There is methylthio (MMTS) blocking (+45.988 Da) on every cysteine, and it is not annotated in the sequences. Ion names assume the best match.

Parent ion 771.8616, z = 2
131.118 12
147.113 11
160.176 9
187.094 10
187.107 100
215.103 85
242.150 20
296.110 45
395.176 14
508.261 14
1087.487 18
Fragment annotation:
m/z 147.11: y1
m/z 296.11: y2
m/z 395.18: y3
m/z 508.26: y4
m/z 1087.49: y9
m/z 215.10: b2
m/z 187.11: a2
m/z 242.15: int(LQ)
Top hit: DVLQGTEEYLVCK
Estimated confidence: 99%
Alternatives: -
Molecular formula: C66H107N15O23S2
Monoisotopic mass: 1541.7106 Da
Precursor error: -1.2 ppm
Share of listed intensity explained: 91%
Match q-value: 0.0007
Neutral mass: 1541.709 Da
Residues the ladder does not order: D1-V2, L3-Q4, G5-Y9

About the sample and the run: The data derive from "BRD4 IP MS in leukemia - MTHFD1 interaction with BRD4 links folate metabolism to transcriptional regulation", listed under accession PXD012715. Source organism: Homo sapiens. Sample details: strain: MV4-11; material: nuclear extract of leukemia cells; treatment: anti-BRD4 pull-down; extract: BRD4 immunopurification, on-bead digest. Peptides were generated by digestion with trypsin. Fragmentation by HCD; spectra measured on Q Exactive.